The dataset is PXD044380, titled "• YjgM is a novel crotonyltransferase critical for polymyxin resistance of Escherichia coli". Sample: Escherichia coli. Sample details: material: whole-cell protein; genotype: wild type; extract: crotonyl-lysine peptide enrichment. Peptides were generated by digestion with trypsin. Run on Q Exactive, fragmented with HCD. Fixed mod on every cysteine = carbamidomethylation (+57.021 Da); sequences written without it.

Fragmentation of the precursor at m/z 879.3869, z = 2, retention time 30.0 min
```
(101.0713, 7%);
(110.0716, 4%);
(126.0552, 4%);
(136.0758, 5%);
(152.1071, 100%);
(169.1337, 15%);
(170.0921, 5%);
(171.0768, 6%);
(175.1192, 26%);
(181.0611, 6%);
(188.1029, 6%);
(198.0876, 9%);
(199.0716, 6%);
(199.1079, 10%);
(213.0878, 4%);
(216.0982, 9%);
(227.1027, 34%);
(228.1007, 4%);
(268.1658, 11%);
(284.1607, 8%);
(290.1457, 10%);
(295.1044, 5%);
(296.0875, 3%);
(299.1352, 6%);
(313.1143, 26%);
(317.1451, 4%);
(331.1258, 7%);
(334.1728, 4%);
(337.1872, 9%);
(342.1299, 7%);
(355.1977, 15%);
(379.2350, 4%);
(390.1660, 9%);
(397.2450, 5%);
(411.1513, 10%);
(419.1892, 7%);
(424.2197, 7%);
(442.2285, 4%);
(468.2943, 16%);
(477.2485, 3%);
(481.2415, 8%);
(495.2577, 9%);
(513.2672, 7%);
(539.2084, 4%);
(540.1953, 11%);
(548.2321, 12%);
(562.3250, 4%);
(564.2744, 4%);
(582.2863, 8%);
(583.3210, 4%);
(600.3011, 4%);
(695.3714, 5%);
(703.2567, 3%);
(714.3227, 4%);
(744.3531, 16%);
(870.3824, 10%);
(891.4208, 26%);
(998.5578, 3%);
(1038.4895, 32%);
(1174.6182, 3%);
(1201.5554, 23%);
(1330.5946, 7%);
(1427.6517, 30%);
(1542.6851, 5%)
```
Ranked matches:
#1 QSDPEYFFK[Crotonyl]EEDR (99%)
Calculated mass: 1756.7580 Da; Precursor mass error: +0.7 ppm; Matched intensity: 55%; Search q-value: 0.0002; From protein: Tyrosine--tRNA ligase (tyrS, P0AGK0); Taxon: Escherichia coli; Measured neutral mass: 1756.759 Da
Fragment annotation: {"227.1027": "int(PE)", "1038.4895": "y7+", "1427.6517": "y10+", "313.1143": "b3-H2O+", "175.1192": "y1+", "891.4208": "y6+", "1201.5554": "y8+", "744.3531": "y5+", "548.2321": "y4+", "540.1953": "b5-NH3+", "870.3824": "prec-H2O++", "411.1513": "b4-NH3+", "290.1457": "y2+", "199.1079": "int(PE-CO)", "198.0876": "b2-H2O+", "390.1660": "int(PEY)", "216.0982": "b2+", "1330.5946": "y9+", "331.1258": "b3+", "419.1892": "y3+", "342.1299": "int(DPE)", "101.0713": "a1+", "199.0716": "b2-NH3+", "188.1029": "a2+", "1542.6851": "y11+", "136.0758": "imm(Y)", "539.2084": "b5-H2O+", "714.3227": "y10++", "213.0878": "int(DP)", "703.2567": "b6-NH3+"}